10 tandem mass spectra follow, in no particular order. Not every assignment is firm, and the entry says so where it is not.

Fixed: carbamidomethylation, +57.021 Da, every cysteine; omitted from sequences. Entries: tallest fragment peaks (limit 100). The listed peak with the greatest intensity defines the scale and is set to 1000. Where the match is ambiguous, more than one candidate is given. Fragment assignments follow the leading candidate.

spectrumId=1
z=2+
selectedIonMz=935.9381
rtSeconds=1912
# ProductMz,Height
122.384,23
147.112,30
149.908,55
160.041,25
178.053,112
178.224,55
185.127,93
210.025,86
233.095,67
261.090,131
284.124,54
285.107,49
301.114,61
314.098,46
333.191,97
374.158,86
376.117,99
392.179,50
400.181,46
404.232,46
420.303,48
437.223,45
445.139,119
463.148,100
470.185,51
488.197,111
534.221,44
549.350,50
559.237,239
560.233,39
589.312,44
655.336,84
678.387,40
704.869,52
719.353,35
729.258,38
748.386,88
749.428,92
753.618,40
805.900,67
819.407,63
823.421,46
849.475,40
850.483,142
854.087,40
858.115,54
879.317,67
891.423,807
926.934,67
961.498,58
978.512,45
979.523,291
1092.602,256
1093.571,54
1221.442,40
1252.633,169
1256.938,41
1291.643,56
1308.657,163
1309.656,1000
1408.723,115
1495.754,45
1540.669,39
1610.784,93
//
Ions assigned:
185.13 y1 +R(+10.01)
420.30 y3 +VK(+8.01)
549.35 y4 +E
678.39 y5 +E
749.43 y6 +A
850.48 y7 +T
979.52 y8 +E
1092.60 y9 +L
1252.63 y10 +C
1309.66 y11 +G
655.34 y11^2
1408.72 y12 +V
704.87 y12^2
1495.75 y13 +S
748.39 y13^2
1610.78 y14 +D
805.90 y14^2
261.09 b2 +ME
376.12 b3 +D
463.15 b4 +S
961.50 y8-H2O
1291.64 y11-H2O
445.14 b4-H2O
233.10 a2
926.93 precursor-H2O^2
Match: MEDSVGCLETAEEVK(+8.01)R(+10.01)
Chance of being right: 0.99
Chemical formula: C62[13C]12H125N15[15N]6O30S2
Precursor mass error: +2.6 ppm
Measured neutral mass: 1869.862 Da

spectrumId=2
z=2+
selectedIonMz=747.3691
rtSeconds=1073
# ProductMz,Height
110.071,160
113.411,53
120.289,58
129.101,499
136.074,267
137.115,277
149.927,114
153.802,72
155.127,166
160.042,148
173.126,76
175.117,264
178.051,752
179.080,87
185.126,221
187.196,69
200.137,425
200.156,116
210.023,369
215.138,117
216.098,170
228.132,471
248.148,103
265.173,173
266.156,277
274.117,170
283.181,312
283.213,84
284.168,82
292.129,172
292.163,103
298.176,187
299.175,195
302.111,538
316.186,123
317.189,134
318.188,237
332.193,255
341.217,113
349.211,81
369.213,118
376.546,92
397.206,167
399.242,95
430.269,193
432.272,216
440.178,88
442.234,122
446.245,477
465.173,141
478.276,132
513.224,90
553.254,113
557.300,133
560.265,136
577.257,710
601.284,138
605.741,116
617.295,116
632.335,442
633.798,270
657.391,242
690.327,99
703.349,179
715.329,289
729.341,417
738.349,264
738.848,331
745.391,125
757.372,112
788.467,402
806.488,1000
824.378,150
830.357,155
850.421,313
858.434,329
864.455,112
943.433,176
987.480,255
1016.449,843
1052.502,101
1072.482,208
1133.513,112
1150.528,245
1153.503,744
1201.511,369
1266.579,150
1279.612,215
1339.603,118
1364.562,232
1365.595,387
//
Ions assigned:
155.13 y1 +K(+8.01)
284.17 y2 +E
442.23 y4 +SA
757.37 y7 +SVE
1016.45 y10 +GSD
1153.50 y11 +H
577.26 y11^2
1266.58 y12 +I
633.80 y12^2
690.33 y13^2 +I
228.13 b2 +NI
341.22 b3 +I
478.28 b4 +H
824.38 b8
1052.50 b10 +VE
1339.60 b13 +SAE
137.12 y1-H2O
266.16 y2-H2O
553.25 y5-H2O
200.14 a2
738.35 precursor-H2O^2
738.85 precursor-NH3^2
110.07 imm. H
Match: NIIHGSDSVESAEK(+8.01)
Chance of being right: 0.99
Chemical formula: C55[13C]6H100N16[15N]2O25
Precursor mass error: -0.8 ppm
Measured neutral mass: 1492.724 Da

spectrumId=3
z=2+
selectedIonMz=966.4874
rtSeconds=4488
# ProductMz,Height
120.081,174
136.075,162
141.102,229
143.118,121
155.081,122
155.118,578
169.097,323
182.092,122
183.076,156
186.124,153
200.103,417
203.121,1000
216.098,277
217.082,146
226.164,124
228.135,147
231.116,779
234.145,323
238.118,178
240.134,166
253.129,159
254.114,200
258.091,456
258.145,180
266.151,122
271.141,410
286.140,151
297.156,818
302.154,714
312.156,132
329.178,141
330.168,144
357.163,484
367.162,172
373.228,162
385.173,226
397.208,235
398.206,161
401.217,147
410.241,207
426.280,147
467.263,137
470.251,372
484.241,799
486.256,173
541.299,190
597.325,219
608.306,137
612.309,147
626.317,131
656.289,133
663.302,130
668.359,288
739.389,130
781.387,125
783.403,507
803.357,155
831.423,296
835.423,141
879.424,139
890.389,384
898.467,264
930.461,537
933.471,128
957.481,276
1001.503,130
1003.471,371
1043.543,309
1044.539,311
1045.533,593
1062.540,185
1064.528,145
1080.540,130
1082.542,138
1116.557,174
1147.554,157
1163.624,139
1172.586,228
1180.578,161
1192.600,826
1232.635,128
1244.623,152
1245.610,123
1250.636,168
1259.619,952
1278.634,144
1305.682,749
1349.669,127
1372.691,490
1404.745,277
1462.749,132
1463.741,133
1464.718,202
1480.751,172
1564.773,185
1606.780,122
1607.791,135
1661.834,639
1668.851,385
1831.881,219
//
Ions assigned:
226.16 y2 +AK(+8.01)
426.28 y4 +SI
541.30 y5 +D
898.47 y8 +DEL
1045.53 y9 +F
1192.60 y10 +F
1305.68 y11 +L
1404.75 y12 +V
1564.77 y13 +C
1661.83 y14 +P
831.42 y14^2
200.10 b2 +QA
271.14 b3 +A
182.09 b2-H2O
183.08 b2-NH3
253.13 b3-H2O
254.11 b3-NH3
957.48 precursor-H2O^2
240.13 int AAP
120.08 imm. F
Match: QAAPCVLFFDELDSIAK(+8.01)
Chance of being right: 0.99
Chemical formula: C81[13C]6H134N18[15N]2O27S
Precursor mass error: +0.6 ppm
Measured neutral mass: 1930.960 Da

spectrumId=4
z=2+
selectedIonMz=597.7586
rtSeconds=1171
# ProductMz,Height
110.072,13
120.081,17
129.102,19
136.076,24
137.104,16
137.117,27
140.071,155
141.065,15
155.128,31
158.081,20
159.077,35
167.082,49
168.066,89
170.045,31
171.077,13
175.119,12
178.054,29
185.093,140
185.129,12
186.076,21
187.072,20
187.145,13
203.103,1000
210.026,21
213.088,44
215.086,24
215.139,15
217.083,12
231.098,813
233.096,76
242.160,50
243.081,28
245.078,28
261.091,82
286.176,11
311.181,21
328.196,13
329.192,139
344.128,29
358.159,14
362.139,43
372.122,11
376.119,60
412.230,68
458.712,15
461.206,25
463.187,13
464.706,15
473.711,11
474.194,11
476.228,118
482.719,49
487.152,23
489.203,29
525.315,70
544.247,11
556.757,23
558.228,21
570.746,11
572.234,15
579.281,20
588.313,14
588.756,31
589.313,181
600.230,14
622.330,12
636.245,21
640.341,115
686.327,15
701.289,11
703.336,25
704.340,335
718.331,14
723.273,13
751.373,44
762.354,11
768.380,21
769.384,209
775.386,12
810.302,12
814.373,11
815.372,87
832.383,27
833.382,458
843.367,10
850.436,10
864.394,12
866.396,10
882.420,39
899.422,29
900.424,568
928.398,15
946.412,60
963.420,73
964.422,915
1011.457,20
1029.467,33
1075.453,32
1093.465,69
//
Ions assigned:
155.13 y1 +K(+8.01)
242.16 y2 +S
329.19 y3 +S
476.23 y4 +M(+15.99)
589.31 y5 +L
704.34 y6 +D
833.38 y7 +E
964.42 y8 +M
482.72 y8^2
1093.47 y9 +E
231.10 b2 +TE
362.14 b3 +M
137.12 y1-H2O
311.18 y3-H2O
412.23 y4-CH4SO
525.32 y5-CH4SO
640.34 y6-CH4SO
686.33 y6-H2O
769.38 y7-CH4SO
815.37 y7-H2O
900.42 y8-CH4SO
946.41 y8-H2O
473.71 y8-H2O^2
1029.47 y9-CH4SO
1075.45 y9-H2O
213.09 b2-H2O
344.13 b3-H2O
701.29 b6-H2O
203.10 a2
588.76 precursor-H2O^2
217.08 int ED-CO
233.10 int EM-CO
243.08 int EM-H2O
245.08 int ED
261.09 int EM
376.12 int MED
463.19 int DLM(+15.99)S
489.20 int MEDL
Match: TEMEDLM(+15.99)SSK(+8.01)
Chance of being right: 0.99
Chemical formula: C40[13C]6H79N9[15N]2O21S2
Precursor mass error: -0.7 ppm
Measured neutral mass: 1193.503 Da

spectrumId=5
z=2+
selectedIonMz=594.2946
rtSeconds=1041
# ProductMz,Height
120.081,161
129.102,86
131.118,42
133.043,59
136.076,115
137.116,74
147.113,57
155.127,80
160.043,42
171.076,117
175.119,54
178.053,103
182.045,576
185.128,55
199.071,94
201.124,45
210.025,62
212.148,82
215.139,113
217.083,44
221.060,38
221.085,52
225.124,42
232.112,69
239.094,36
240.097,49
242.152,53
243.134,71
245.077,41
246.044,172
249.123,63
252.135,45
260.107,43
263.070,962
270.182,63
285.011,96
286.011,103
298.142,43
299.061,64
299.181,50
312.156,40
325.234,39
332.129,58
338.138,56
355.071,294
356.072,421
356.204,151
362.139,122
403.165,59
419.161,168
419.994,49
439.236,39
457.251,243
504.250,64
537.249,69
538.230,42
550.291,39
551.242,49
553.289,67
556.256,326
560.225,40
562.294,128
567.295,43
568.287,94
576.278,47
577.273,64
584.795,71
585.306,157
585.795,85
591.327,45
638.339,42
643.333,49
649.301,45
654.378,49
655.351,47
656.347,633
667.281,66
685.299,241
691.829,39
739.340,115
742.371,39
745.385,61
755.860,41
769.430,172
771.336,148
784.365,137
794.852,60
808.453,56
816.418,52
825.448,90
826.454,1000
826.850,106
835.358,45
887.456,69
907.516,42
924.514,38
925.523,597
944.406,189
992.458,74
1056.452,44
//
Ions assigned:
155.13 y1 +K(+8.01)
212.15 y2 +G
299.18 y3 +S
356.20 y4 +G
457.25 y5 +T
585.31 y6 +Q
656.35 y7 +A
769.43 y8 +I
826.45 y9 +G
925.52 y10 +V
263.07 b2 +DM(+15.99)
362.14 b3 +V
419.16 b4 +G
137.12 y1-H2O
439.24 y5-H2O
567.30 y6-H2O
568.29 y6-NH3
638.34 y7-H2O
907.52 y10-H2O
199.07 b2-CH4SO
298.14 b3-CH4SO
562.29 precursor-CH4SO^2
185.13 int IA
242.15 int GIA
270.18 int VGI
Match: DM(+15.99)VGIAQTGSGK(+8.01)
Chance of being right: 0.99
Chemical formula: C41[13C]6H82N12[15N]2O19S
Precursor mass error: +0.3 ppm
Measured neutral mass: 1186.575 Da

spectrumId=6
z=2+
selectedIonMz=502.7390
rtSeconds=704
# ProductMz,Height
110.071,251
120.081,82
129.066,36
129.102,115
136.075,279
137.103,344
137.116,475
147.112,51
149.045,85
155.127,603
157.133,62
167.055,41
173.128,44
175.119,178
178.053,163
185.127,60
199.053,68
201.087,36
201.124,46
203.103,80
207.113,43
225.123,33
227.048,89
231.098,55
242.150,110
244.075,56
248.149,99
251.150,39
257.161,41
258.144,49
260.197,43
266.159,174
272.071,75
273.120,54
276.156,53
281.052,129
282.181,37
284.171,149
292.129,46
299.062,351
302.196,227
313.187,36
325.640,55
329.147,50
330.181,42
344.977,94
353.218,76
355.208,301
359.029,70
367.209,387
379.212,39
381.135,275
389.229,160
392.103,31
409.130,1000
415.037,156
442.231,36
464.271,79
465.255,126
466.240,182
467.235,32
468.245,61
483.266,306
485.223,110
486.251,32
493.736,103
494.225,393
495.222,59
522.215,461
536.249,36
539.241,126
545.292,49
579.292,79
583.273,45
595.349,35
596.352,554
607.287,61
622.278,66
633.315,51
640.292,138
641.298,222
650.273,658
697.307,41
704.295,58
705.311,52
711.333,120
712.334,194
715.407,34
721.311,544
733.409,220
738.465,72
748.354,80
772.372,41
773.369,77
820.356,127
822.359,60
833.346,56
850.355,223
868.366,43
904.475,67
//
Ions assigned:
545.29 y5
705.31 y6 +C
185.13 b2 +AL
820.36 b8
353.22 y3-H2O
157.13 a2
493.74 precursor-H2O^2
494.23 precursor-NH3^2
Match: ALDCSSSVR(+10.01)
Chance of being right: 0.40
Measured neutral mass: 1003.463 Da

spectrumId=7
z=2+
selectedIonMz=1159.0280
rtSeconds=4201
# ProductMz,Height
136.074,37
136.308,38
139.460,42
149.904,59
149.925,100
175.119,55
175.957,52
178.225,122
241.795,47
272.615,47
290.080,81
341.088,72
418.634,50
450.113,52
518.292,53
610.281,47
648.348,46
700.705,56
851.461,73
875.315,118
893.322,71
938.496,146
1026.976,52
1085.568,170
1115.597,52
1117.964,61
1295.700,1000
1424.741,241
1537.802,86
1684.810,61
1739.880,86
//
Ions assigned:
175.12 y1 +R
518.29 y4 +ETL
851.46 y7 +GYI
938.50 y8 +S
1085.57 y9 +F
1295.70 y11 +PL
648.35 y11^2
1424.74 y12 +E
1537.80 y13 +L
290.08 b2 +Q(+0.98)C
450.11 b3 +C
893.32 b7
875.32 b7-H2O
136.07 imm. Y
Match: Q(+0.98)CCESNLEPLFSGYIETLR
Chance of being right: 0.85
Could also be: QCCESN(+0.98)LEPLFSGYIETLR (prob. 0.10)
Chemical formula: C99H153N25O35S2
Precursor mass error: +0.5 ppm
Measured neutral mass: 2316.041 Da

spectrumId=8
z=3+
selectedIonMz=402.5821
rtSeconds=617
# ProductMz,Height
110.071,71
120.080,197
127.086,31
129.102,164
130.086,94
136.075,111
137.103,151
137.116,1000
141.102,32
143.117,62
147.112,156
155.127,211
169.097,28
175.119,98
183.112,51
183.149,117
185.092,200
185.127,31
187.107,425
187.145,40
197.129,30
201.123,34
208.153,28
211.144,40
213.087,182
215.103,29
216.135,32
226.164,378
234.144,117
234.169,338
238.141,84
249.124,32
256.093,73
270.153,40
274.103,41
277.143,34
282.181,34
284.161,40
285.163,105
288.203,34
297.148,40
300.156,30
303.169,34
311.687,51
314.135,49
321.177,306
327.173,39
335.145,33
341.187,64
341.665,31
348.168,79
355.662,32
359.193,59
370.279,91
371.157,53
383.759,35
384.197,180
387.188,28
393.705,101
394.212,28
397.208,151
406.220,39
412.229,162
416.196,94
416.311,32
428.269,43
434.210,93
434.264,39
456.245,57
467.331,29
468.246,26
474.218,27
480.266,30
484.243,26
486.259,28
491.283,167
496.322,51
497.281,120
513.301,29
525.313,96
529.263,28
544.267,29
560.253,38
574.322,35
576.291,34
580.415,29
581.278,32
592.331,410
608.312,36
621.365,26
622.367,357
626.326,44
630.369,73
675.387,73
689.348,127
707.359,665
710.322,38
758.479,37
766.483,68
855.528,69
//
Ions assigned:
155.13 y1 +K(+8.01)
226.16 y2 +A
341.19 y3 +D
412.23 y4 +A
525.31 y5 +I
622.37 y6 +P
311.69 y6^2
758.48 y7 +K(+8.01)
855.53 y8 +P
428.27 y8^2
496.32 y9^2 +K(+8.01)
215.10 b2 +DV
137.12 y1-H2O
208.15 y2-H2O
303.17 y6-NH3^2
187.11 a2
282.18 int PIA
300.16 int IAD
370.28 int K(+8.01)PK(+8.01)
397.21 int PIAD
467.33 int K(+8.01)PK(+8.01)P
468.25 int PIADA
630.37 int PK(+8.01)PIAD
Match: DVK(+8.01)PK(+8.01)PIADAK(+8.01)
Chance of being right: 0.99
Chemical formula: C35[13C]18H92N8[15N]6O16
Precursor mass error: +0.2 ppm
Measured neutral mass: 1204.724 Da

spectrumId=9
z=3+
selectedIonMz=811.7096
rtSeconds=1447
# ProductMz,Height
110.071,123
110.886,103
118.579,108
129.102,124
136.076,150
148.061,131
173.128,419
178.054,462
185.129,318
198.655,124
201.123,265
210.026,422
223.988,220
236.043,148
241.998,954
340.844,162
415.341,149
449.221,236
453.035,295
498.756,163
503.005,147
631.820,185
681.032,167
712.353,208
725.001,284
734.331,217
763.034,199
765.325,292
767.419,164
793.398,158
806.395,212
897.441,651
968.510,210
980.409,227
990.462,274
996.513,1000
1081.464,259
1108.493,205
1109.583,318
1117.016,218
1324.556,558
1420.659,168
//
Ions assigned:
148.06 y1 +E
765.33 y6
980.41 y8 +SQ
1081.46 y9 +T
1324.56 y11 +NE
1117.02 y19^2
201.12 b2 +TV
712.35 b6
897.44 b8 +GQ
449.22 b8^2
996.51 b9 +V
498.76 b9^2
1109.58 b10 +I
1108.49 y19-NH3^2
173.13 a2
968.51 a9
110.07 imm. H
Match: TVETR(+10.01)DGQVINETSQHHDDLE
Chance of being right: 0.90
Chemical formula: C92[13C]6H155N27[15N]4O41
Precursor mass error: -0.4 ppm
Measured neutral mass: 2432.107 Da

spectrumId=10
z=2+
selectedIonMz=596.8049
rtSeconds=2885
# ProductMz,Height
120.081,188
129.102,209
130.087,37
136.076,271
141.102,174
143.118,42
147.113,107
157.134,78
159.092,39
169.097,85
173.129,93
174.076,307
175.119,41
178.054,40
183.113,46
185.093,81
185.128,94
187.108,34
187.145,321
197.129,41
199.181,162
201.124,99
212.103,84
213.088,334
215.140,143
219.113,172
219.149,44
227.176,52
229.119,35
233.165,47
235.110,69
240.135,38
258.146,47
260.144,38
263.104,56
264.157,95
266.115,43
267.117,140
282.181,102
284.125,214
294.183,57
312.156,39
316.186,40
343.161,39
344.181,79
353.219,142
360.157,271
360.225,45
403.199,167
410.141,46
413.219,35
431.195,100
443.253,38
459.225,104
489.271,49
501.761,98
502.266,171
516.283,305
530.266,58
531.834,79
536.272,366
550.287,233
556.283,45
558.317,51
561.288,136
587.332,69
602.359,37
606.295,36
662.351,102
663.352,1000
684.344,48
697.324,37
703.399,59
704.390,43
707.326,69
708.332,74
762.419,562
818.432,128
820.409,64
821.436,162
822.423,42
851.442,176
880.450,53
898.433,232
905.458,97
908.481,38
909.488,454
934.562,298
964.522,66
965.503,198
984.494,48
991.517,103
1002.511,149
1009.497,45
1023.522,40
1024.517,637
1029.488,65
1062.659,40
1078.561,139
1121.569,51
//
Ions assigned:
185.13 y1 +R(+10.01)
282.18 y2 +P
353.22 y3 +A
516.28 y4 +Y
663.35 y5 +F
762.42 y6 +V
909.49 y7 +F
1024.52 y8 +D
1121.57 y9 +P
561.29 y9^2
169.10 b2 +AP
284.13 b3 +D
431.20 b4 +F
530.27 b5 +V
266.12 b3-H2O
141.10 a2
403.20 a4
502.27 a5
360.16 int PDF
459.23 int PDFV
606.30 int PDFVF
120.08 imm. F
136.08 imm. Y
Match: APDFVFYAPR(+10.01)
Chance of being right: 0.99
Chemical formula: C52[13C]6H79N9[15N]4O14
Precursor mass error: +0.0 ppm
Measured neutral mass: 1191.595 Da

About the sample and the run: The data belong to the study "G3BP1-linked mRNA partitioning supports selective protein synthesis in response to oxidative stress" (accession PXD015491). Sample origin: Homo sapiens. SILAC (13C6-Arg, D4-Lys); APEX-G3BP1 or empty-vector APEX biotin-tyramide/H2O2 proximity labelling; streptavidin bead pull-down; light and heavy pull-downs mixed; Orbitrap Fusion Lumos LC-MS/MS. Sample details: strain: PC-3; material: cells; extract: streptavidin pull-down of APEX-biotinylated proteins; silac mix: light empty-vector APEX control and heavy APEX-G3BP1. Protein digestion was performed with trypsin. Acquisition details: instrument Orbitrap Fusion Lumos, fragmentation HCD.